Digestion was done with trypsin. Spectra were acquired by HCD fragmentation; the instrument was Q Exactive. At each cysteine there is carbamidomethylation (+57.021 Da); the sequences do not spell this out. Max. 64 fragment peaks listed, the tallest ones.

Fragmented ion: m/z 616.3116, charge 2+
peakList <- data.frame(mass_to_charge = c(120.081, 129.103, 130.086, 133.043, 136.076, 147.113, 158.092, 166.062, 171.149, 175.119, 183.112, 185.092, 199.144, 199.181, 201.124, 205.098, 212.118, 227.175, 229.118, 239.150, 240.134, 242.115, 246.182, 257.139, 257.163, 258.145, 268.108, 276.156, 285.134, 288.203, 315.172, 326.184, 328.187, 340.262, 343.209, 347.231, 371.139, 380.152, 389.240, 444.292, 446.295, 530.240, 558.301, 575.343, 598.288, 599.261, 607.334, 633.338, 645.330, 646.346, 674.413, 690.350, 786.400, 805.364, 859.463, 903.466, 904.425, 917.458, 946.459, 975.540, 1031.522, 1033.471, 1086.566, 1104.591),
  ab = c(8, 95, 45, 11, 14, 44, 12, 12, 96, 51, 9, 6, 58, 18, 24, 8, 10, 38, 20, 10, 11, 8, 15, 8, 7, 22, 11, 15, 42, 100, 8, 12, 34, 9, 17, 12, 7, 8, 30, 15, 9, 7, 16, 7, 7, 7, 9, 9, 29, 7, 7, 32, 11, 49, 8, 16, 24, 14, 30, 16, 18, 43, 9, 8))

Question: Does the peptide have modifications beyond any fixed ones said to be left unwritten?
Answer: No modification to report.

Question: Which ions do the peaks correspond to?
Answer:
  175.12 y1
  343.21 y3
  558.30 y5
  645.33 y6
  805.36 y7
  904.43 y8
  1033.47 y9
  199.14 b2
  328.19 b3
  158.09 y1-NH3
  326.18 y3-NH3
  171.15 a2
  133.04 immonium C(cam)

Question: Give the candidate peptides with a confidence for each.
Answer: {"VVEVCSTNPAR": 0.99}

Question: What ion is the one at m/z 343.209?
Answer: Peak m/z 343.209 -> y3: the last 3 residues (PAR), charge 1+.

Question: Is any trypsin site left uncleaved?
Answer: Missed sites: 0.

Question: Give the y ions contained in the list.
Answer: y1, y3, y5, y6, y7, y8 and y9.